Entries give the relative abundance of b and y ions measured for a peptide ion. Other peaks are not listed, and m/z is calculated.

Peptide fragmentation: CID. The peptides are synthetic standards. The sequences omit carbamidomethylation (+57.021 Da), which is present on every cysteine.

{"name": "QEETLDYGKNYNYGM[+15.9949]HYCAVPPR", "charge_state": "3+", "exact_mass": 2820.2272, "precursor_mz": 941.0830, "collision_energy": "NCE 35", "ms2": [[272.1717, 1, "y2"], [350.1840, 1, "y6(2+)"], [369.2245, 55, "y3"], [387.1510, 4, "b3"], [468.2929, 5, "y4"], [488.1987, 1, "b4"], [500.2451, 5, "y8(2+)"], [539.3300, 10, "y5"], [573.7628, 4, "y9(2+)"], [601.2828, 6, "b5"], [602.2735, 9, "y10(2+)"], [671.3015, 1, "b11(2+)"], [683.8052, 10, "y11(2+)"], [699.3607, 44, "y6"], [716.3098, 8, "b6"], [728.3230, 2, "b12(2+)"], [740.8267, 9, "y12(2+)"], [809.8546, 2, "b13(2+)"], [822.3583, 7, "y13(2+)"], [838.3654, 6, "b14(2+)"], [862.4240, 27, "y7"], [879.3730, 29, "b7"], [879.3798, 29, "y14(2+)"], [911.8831, 10, "b15(2+)"], [943.4272, 1, "y15(2+)"], [971.9380, 16, "y16(2+)"], [999.4829, 12, "y8"], [1053.4696, 100, "y17(2+)"], [1061.9442, 6, "b17(2+)"], [1064.4895, 1, "b9"], [1110.9832, 35, "y18(2+)"], [1141.9595, 1, "b18(2+)"], [1146.5183, 5, "y9"], [1167.5251, 11, "y19(2+)"], [1178.5323, 6, "b10"], [1203.5398, 8, "y10"], [1218.0490, 86, "y20(2+)"], [1227.0123, 27, "b20(2+)"], [1275.5387, 3, "b21(2+)"], [1341.5957, 1, "b11"], [1366.6031, 2, "y11"], [1455.6387, 1, "b12"], [1480.6460, 1, "y12"], [1618.7020, 1, "b13"], [1675.7235, 1, "b14"], [1822.7589, 1, "b15"]]}

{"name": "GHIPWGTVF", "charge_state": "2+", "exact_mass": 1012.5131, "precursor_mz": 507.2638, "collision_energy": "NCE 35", "ms2": [[166.0863, 22, "y1"], [195.0876, 2, "b2"], [203.1159, 7, "b4(2+)"], [265.1547, 13, "y2"], [296.1555, 1, "b5(2+)"], [308.1717, 7, "b3"], [366.2024, 4, "y3"], [375.1901, 2, "b7(2+)"], [405.2245, 2, "b4"], [423.2238, 6, "y4"], [424.7243, 100, "b8(2+)"], [591.3038, 7, "b5"], [609.3031, 1, "y5"], [648.3253, 3, "b6"], [706.3559, 8, "y6"], [749.3729, 22, "b7"], [819.4399, 1, "y7"], [848.4413, 59, "b8"], [956.4988, 1, "y8"]]}

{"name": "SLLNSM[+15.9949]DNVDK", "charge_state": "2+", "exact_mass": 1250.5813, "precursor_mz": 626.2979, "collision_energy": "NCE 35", "ms2": [[201.1234, 16, "b2"], [262.1397, 15, "y2"], [295.6426, 1, "y5(2+)"], [314.2074, 14, "b3"], [361.2082, 6, "y3"], [369.1603, 2, "y6(2+)"], [412.6764, 2, "y7(2+)"], [428.2504, 9, "b4"], [469.6978, 3, "y8(2+)"], [475.2511, 13, "y4"], [515.2824, 5, "b5"], [526.2399, 100, "y9(2+)"], [582.7819, 22, "y10(2+)"], [590.2780, 39, "y5"], [662.3178, 5, "b6"], [737.3134, 19, "y6"], [777.3447, 11, "b7"], [824.3455, 47, "y7"], [891.3876, 12, "b8"], [938.3884, 65, "y8"], [990.4561, 16, "b9"], [1051.4724, 25, "y9"], [1105.4830, 34, "b10"]]}

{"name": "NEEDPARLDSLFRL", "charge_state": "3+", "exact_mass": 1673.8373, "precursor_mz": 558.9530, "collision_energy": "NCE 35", "ms2": [[218.1394, 1, "y3(2+)"], [244.0928, 16, "b2"], [274.6814, 1, "y4(2+)"], [288.2030, 1, "y2"], [318.1974, 1, "y5(2+)"], [373.1354, 7, "b3"], [375.7109, 1, "y6(2+)"], [406.6803, 3, "b7(2+)"], [432.2529, 1, "y7(2+)"], [435.2714, 10, "y3"], [463.2223, 1, "b8(2+)"], [488.1623, 8, "b4"], [510.3035, 3, "y8(2+)"], [520.7358, 5, "b9(2+)"], [545.8220, 2, "y9(2+)"], [564.2518, 1, "b10(2+)"], [594.3484, 41, "y10(2+)"], [620.7938, 3, "b11(2+)"], [635.3875, 10, "y5"], [651.8619, 31, "y11(2+)"], [656.2522, 1, "b6"], [694.3281, 1, "b12(2+)"], [716.3832, 100, "y12(2+)"], [750.4145, 3, "y6"], [772.3786, 3, "b13(2+)"], [780.9045, 8, "y13(2+)"], [812.3533, 1, "b7"], [863.4985, 2, "y7"], [925.4374, 1, "b8"], [1019.5997, 1, "y8"], [1040.4644, 1, "b9"], [1127.4963, 1, "b10"], [1240.5804, 1, "b11"]]}

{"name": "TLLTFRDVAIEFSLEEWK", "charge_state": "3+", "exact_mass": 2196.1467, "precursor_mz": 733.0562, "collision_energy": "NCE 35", "ms2": [[215.1390, 3, "b2"], [296.1423, 1, "y4(2+)"], [328.2231, 5, "b3"], [333.1921, 20, "y2"], [352.6843, 1, "y5(2+)"], [366.7238, 1, "b6(2+)"], [396.2003, 1, "y6(2+)"], [424.2372, 2, "b7(2+)"], [429.2708, 3, "b4"], [462.2347, 27, "y3"], [469.7346, 14, "y7(2+)"], [473.7715, 4, "b8(2+)"], [509.2900, 14, "b9(2+)"], [534.2559, 5, "y8(2+)"], [565.8320, 31, "b10(2+)"], [576.3392, 2, "b5"], [591.2773, 86, "y4"], [626.3164, 6, "y10(2+)"], [630.3533, 75, "b11(2+)"], [675.8506, 4, "y11(2+)"], [703.8876, 100, "b12(2+)"], [704.3614, 100, "y5"], [747.4036, 19, "b13(2+)"], [791.3934, 62, "y6"], [803.9456, 12, "b14(2+)"], [847.4672, 3, "b7"], [868.4669, 49, "b15(2+)"], [884.9489, 7, "y14(2+)"], [932.9882, 46, "b16(2+)"], [935.4727, 30, "y15(2+)"], [938.4618, 99, "y7"], [946.5356, 15, "b8"], [992.0148, 94, "y16(2+)"], [1017.5728, 52, "b9"], [1026.0278, 88, "b17(2+)"], [1048.5568, 1, "y17(2+)"], [1067.5044, 49, "y8"], [1130.6569, 28, "b10"], [1180.5885, 9, "y9"], [1251.6256, 6, "y10"], [1259.6995, 11, "b11"], [1350.6940, 1, "y11"], [1406.7678, 2, "b12"], [1465.7209, 1, "y12"]]}

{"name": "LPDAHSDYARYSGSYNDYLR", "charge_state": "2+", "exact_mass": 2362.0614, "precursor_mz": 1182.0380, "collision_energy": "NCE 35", "ms2": [[397.2082, 1, "b4"], [451.2664, 80, "y3"], [534.2671, 4, "b5"], [566.2933, 3, "y4"], [619.2778, 1, "y10(2+)"], [621.2991, 2, "b6"], [645.2991, 1, "b11(2+)"], [680.3362, 3, "y5"], [697.3284, 1, "y11(2+)"], [717.3259, 1, "b13(2+)"], [732.8469, 1, "y12(2+)"], [736.3260, 40, "b7"], [814.3786, 100, "y13(2+)"], [843.3995, 6, "y6"], [871.8921, 4, "y14(2+)"], [899.3893, 5, "b8"], [899.3950, 5, "b16(2+)"], [930.4316, 5, "y7"], [956.9084, 7, "b17(2+)"], [970.4265, 5, "b9"], [983.9376, 14, "y16(2+)"], [987.4531, 10, "y8"], [1038.4402, 10, "b18(2+)"], [1074.4851, 13, "y9"], [1125.4960, 7, "y19(2+)"], [1126.5276, 11, "b10"], [1237.5483, 21, "y10"], [1289.5909, 4, "b11"], [1376.6229, 7, "b12"], [1393.6495, 1, "y11"], [1433.6444, 2, "b13"], [1464.6866, 2, "y12"], [1520.6764, 1, "b14"], [1627.7500, 48, "y13"], [1683.7397, 3, "b15"], [1742.7769, 1, "y14"], [1797.7827, 3, "b16"], [1829.8090, 1, "y15"], [1912.8097, 44, "b17"]]}

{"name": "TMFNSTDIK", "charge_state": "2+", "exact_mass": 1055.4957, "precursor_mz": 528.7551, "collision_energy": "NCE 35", "ms2": [[147.1128, 1, "y1"], [233.0954, 20, "b2"], [260.1969, 7, "y2"], [339.1768, 1, "y6(2+)"], [375.2238, 2, "y3"], [380.1638, 4, "b3"], [412.7111, 5, "y7(2+)"], [476.2715, 3, "y4"], [478.2313, 3, "y8(2+)"], [494.2068, 2, "b4"], [563.3035, 5, "y5"], [581.2388, 2, "b5"], [677.3464, 15, "y6"], [682.2865, 1, "b6"], [797.3134, 10, "b7"], [824.4149, 100, "y7"], [910.3975, 2, "b8"], [955.4553, 1, "y8"]]}